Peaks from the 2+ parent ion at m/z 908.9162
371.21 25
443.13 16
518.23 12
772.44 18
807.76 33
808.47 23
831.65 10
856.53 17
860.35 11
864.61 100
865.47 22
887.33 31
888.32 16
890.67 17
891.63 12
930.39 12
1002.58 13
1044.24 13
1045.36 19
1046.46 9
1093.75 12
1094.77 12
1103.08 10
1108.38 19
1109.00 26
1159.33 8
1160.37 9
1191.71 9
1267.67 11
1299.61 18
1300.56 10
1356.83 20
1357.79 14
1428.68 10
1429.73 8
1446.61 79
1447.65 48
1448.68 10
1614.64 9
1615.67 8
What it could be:
1) [+57.0215]-SSASAPDVDDPEAFPALA - 35%
Annotated peaks: 371.21 [y4+] | 443.13 [b5-H2O+] | 518.23 [y5+] | 772.44 [b8+] | 887.33 [b9+] | 888.32 [b9+ M+1] | 930.39 [y9+] | 1002.58 [b10+] | 1045.36 [y10+] | 1046.46 [y10+ M+1] | 1299.61 [b13+] | 1300.56 [b13+ M+1] | 1356.83 [y13+] | 1357.79 [y13+ M+1] | 1428.68 [b14-H2O+] | 1429.73 [b14-H2O+ M+1] | 1446.61 [b14+] | 1447.65 [b14+ M+1] | 1614.64 [b16+] | 1615.67 [b16+ M+1]

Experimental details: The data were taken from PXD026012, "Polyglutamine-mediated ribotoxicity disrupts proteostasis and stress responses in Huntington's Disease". The study covers Homo sapiens and Mus musculus. Experimental condition: method: CID, ion trap MS/MS peak list (MaxQuant). Digestion: trypsin. Low-resolution MS/MS; allow 0.5 m/z on fragment masses.